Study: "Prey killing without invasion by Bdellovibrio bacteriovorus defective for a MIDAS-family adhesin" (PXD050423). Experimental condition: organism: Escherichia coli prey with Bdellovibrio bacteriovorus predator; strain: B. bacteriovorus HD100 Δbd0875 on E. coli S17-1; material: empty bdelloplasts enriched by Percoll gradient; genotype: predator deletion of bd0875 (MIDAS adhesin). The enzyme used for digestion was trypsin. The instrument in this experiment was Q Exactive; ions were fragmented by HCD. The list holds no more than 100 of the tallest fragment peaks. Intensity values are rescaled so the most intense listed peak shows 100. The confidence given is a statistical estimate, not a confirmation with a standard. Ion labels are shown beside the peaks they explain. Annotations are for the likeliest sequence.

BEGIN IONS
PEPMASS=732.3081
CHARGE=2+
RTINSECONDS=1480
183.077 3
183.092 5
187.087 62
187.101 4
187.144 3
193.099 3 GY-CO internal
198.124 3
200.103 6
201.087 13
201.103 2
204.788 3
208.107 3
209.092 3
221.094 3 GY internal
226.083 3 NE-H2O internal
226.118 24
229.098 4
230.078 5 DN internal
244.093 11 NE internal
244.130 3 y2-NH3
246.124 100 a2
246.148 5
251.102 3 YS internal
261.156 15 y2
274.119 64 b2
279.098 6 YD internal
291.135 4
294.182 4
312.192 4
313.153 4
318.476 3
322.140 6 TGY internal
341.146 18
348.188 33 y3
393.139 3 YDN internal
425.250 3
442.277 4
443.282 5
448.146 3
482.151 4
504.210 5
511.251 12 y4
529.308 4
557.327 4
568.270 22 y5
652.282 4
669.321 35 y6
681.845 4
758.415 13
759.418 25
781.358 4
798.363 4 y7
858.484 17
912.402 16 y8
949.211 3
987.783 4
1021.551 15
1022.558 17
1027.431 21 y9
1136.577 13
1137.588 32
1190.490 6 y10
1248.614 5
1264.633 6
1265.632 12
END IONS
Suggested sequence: SWYDNETGYSNK
Assignment confidence: confident
Other candidates: n/a
Intensity explained: 50% | Backbone bonds with an ion: 9 of 11 | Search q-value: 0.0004 | Precursor neutral mass: 1462.602 Da